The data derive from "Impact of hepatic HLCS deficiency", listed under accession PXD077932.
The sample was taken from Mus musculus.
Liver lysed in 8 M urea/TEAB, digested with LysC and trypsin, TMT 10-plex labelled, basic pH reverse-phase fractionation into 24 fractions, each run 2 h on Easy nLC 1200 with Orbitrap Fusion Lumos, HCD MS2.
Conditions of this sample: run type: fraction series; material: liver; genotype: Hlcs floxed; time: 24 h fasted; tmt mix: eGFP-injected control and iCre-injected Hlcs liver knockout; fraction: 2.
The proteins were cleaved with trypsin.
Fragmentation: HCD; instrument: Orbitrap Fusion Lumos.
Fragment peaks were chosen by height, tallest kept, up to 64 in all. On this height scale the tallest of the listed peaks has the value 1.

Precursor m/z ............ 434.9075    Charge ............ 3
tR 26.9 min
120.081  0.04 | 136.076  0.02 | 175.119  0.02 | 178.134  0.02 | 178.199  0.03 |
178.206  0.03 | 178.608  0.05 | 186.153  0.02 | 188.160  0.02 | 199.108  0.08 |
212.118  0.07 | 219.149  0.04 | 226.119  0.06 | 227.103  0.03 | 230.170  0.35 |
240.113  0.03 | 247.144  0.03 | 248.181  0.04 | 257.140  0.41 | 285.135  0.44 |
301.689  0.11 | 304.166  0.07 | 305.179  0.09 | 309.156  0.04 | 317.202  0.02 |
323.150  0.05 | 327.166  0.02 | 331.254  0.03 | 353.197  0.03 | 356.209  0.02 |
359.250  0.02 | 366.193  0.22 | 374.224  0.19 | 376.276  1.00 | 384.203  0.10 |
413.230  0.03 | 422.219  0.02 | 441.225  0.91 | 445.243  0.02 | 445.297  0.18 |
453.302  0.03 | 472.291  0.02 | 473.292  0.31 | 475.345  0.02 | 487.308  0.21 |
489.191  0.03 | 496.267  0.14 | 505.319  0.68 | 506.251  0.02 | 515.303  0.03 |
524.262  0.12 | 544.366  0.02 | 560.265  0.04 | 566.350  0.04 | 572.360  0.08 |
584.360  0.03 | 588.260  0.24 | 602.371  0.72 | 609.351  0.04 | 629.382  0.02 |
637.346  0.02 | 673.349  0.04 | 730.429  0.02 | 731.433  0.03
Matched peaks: 376.276 (y1), 505.319 (y2), 602.371 (y3), 301.689 (y3(2+)), 285.135 (b2), 384.203 (b3), 441.225 (b4), 588.260 (b5), 359.250 (y1-17), 487.308 (y2-18), 584.360 (y3-18), 366.193 (b3-18), 524.262 (b5-64), 637.346 (b6-64), 257.140 (a2), 356.209 (a3), 413.230 (a4), 560.265 (a5), 199.108 (int. PE-28), 219.149 (int. FV-28), 227.103 (int. PE), 247.144 (int. FV), 304.166 (int. FVG), 120.081 (Imm-F), 230.170 (tag ion)
Likeliest peptide: HFVGM(+15.99)LPEK(+229.16)
Reliability: firm, 99%
Modified residues: oxidation on M5 and a TMT 6/10/11-plex tag on K9 | Calculated monoisotopic mass: 1301.7005 Da | Backbone bonds with an ion: 7 of 8 | Protein: Destrin (Dstn, Q9R0P5) | Protein positions: 70-78 | Measured neutral mass: 1301.701 Da | Order taken from the database: H1-F2